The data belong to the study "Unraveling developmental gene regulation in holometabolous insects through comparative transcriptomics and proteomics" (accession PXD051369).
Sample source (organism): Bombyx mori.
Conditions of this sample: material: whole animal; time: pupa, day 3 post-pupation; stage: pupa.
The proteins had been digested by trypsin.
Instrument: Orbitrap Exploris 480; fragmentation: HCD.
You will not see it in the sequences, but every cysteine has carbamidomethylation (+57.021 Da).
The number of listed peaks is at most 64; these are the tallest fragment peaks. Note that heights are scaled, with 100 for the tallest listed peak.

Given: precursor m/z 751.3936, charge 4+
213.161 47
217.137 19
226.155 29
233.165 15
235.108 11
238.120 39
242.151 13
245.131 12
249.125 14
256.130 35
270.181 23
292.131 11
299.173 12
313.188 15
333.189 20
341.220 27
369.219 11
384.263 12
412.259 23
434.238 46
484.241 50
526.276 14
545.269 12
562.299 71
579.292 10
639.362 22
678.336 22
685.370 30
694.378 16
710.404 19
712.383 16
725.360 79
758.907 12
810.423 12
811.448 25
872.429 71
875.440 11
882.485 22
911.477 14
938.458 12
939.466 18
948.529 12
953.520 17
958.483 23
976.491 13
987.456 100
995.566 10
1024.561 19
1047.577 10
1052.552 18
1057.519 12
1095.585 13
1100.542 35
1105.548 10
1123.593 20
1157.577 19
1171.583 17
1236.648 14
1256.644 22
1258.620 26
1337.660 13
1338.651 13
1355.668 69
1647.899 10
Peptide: VLGAAPKPFNQYTFIPSALDFYQTSAR (confident, 99%)
Mods: none
Formula: C141H208N34O39
Theoretical neutral mass: 3001.5338 Da
Explained intensity: 69%
Bond coverage: 16 of 26
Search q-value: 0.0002
Precursor neutral mass: 3001.545 Da
Order not fixed by the main ion series: V1-L2, P6-N10, Q11-T13, F14-I15, S25-R27
Fragment annotation: 333.189 y3, 434.238 y4, 562.299 y5, 725.360 y6, 872.429 y7, 987.456 y8, 1100.542 y9, 1171.583 y10, 1258.620 y11, 1355.668 y12, 678.336 y12 2+, 213.161 b2, 270.181 b3, 341.220 b4, 412.259 b5, 995.566 b10, 694.378 b13 2+, 1647.899 b15, 545.269 y5-NH3, 1337.660 y12-H2O, 1338.651 y12-NH3, 685.370 b13-H2O 2+, 758.907 b14-H2O 2+, 384.263 a5, 226.155 int(PK), 238.120 int(PSA-H2O), 242.151 int(LGA), 245.131 int(PF), 249.125 int(TF), 256.130 int(PSA), 292.131 int(QY), 313.188 int(LGAA), 484.241 int(PSALD), 712.383 int(PKPFNQ)